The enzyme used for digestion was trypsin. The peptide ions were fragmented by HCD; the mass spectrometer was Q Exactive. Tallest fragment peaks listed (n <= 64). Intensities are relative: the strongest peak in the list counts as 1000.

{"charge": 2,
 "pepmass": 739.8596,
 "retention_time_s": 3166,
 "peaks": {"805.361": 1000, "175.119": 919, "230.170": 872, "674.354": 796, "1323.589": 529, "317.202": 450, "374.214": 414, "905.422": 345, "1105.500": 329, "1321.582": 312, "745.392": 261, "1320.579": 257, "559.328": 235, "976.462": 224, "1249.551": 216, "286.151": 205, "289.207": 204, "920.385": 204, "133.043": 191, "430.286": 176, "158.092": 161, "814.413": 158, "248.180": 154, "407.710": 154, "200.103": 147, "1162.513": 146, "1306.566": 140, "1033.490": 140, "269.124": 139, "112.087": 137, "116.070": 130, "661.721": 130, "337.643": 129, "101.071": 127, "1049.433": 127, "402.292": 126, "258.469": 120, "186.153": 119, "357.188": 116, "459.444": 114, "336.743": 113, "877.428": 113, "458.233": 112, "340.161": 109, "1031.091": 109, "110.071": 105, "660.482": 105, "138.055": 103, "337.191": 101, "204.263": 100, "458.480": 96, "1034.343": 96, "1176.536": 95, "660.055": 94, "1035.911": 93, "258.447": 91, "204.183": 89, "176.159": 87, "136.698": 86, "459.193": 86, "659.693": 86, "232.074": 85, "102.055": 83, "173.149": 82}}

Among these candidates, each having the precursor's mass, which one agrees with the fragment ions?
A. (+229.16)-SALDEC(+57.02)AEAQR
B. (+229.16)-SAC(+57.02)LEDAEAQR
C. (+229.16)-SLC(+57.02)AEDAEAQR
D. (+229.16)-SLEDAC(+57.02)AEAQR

D, that is, (+229.16)-SLEDAC(+57.02)AEAQR.

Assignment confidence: firm
Labelled peaks: 101.071 = immonium Q | 102.055 = immonium E | 112.087 = immonium R-NH3 | 133.043 = immonium C(cam) | 158.092 = y1-NH3 | 175.119 = y1 | 200.103 = internal-AQ | 230.170 = cleaved tag | 232.074 = internal-AC(+57.02) | 286.151 = y2-NH3 | 289.207 = a1 | 317.202 = b1 | 357.188 = y3-NH3 | 374.214 = y3 | 402.292 = a2 | 430.286 = b2 | 559.328 = b3 | 674.354 = b4 | 745.392 = b5 | 805.361 = y7 | 877.428 = a6 | 905.422 = b6 | 920.385 = y8 | 976.462 = b7 | 1049.433 = y9 | 1105.500 = b8 | 1162.513 = y10 | 1176.536 = b9